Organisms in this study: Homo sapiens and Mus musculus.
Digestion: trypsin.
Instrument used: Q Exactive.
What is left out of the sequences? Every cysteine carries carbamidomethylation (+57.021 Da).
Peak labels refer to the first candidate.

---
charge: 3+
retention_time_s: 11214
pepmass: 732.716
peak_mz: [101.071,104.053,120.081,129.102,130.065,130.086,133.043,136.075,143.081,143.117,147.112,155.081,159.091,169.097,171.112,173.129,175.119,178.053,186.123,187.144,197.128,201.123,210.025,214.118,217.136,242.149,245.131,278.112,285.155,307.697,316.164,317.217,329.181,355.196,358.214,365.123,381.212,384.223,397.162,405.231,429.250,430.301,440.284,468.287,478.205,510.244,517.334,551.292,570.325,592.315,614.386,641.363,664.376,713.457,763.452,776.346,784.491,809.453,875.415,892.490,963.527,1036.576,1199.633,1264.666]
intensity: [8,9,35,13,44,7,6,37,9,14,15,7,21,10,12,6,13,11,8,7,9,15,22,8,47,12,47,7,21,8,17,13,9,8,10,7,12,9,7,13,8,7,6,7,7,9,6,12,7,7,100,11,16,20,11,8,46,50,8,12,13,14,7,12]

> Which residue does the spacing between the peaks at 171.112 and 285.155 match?
The distance between the peaks is 114.043, which fits the residue mass of asparagine (N), 114.043.

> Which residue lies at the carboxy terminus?
Residue: arginine (R).

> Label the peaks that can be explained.
* 175.119 = y1+ +R
* 551.292 = y4+ +QTF
* 664.376 = y5+ +L
* 763.452 = y6+ +V
* 892.490 = y7+ +E
* 963.527 = y8+ +A
* 1264.666 = y11+ +PGF
* 171.112 = b2+ +AV
* 285.155 = b3+ +N
* 384.223 = b4+ +V
* 143.117 = a2+
* 101.071 = imm. Q
* 120.081 = imm. F
* 133.043 = imm. C(cam)

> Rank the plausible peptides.
AVNVAFLGCPGFAEVLQTFR
Probability: 0.90
Alternatives: none